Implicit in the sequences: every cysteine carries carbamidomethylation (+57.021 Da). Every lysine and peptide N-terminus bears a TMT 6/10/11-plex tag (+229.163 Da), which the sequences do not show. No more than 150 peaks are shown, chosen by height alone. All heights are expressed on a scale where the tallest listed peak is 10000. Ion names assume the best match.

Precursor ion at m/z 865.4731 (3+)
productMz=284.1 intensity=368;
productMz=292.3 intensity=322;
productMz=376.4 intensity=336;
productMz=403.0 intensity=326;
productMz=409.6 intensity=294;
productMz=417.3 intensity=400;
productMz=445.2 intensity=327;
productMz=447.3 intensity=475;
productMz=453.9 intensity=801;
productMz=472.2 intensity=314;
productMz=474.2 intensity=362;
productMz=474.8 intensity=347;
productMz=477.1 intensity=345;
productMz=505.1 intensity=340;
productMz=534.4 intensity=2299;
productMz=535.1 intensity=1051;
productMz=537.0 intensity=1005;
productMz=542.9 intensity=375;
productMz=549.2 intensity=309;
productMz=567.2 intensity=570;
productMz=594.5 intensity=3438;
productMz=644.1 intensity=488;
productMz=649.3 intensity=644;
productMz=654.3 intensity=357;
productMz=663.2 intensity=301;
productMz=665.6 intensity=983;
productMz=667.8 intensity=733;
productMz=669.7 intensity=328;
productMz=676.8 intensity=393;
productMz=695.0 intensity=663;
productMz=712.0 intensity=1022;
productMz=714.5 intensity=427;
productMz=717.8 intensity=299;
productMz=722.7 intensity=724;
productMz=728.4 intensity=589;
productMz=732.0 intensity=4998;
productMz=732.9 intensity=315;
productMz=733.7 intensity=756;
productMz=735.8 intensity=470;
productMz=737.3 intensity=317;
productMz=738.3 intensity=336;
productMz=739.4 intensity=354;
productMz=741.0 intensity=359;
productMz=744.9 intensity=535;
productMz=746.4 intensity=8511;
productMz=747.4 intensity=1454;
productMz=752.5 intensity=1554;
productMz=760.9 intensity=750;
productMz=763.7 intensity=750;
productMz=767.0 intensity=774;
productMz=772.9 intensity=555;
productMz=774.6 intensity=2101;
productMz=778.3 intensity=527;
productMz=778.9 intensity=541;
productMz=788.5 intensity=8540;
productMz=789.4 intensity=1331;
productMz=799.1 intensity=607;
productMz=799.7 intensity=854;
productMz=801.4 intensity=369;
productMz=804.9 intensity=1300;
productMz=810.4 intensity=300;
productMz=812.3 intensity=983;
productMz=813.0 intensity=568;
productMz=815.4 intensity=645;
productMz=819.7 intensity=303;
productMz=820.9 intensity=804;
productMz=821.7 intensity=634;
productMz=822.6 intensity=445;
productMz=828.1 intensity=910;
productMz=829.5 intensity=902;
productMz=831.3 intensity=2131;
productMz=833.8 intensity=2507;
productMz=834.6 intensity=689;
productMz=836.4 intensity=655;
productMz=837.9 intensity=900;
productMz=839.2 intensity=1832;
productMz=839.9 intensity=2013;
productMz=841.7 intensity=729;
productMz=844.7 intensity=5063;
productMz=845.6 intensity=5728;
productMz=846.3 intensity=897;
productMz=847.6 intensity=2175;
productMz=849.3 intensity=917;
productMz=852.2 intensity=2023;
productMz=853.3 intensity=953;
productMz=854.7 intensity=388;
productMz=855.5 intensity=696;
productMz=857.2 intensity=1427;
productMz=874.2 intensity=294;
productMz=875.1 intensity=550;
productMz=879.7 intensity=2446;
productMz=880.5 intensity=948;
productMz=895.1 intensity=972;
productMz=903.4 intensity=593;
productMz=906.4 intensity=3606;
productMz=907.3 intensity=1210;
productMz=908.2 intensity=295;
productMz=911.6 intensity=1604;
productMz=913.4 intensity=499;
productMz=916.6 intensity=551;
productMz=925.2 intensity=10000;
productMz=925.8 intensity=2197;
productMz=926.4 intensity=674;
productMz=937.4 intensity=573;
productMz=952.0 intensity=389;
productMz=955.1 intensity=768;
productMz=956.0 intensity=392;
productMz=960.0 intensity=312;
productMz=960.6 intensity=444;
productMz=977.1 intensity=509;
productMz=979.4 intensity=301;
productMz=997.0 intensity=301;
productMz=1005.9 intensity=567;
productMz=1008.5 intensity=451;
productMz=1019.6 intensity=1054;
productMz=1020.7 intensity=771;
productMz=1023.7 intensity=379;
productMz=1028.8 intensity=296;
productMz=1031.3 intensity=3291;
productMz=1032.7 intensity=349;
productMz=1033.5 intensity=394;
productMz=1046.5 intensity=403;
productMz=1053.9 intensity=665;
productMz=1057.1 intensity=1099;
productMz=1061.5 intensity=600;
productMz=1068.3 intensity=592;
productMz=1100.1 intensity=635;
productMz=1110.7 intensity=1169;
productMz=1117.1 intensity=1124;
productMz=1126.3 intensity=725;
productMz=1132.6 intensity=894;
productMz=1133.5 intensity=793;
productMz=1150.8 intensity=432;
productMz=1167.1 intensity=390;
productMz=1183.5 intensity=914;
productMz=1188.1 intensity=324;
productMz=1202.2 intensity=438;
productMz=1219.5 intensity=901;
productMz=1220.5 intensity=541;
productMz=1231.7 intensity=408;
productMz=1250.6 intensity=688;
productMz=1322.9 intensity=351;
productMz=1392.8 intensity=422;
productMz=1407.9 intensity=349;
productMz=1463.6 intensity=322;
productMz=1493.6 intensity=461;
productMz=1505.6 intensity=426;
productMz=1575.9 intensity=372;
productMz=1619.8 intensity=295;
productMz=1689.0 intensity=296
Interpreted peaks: 376.4 is y1+, 534.4 is y3+, 649.3 is y4+, 746.4 is y5+, 906.4 is y6+, 453.9 is y6++, 1019.6 is y7+, 1132.6 is y8+, 1407.9 is y10+, 537.0 is b5++, 594.5 is b6++, 732.0 is b8++, 1575.9 is b9+, 788.5 is b9++, 1689.0 is b10+, 844.7 is b10++, 925.2 is b11++, 1031.3 is b13++, 728.4 is y5-H2O+, 747.4 is y5+ isotope, 907.3 is y6+ isotope, 1020.7 is y7+ isotope, 1133.5 is y8+ isotope
Proposed peptide: DLKQEDFQLLCPDGTK
P(correct): 99%
Alternatives: -
Modified residues: only the fixed ones | Precursor error: -2.1 ppm | Intensity explained: 39% | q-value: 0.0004

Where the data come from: Source organism: Rattus norvegicus. Experimental condition: strain: Han Wistar (RjHan:WI); time: 12 weeks on diet; diet: CDAA and CSAA animals mixed in one TMT plex. The enzyme used for digestion was trypsin. Spectra were acquired by CID fragmentation; the instrument was Orbitrap Fusion Lumos. Fragments were measured at unit resolution, so match them within 0.5 m/z.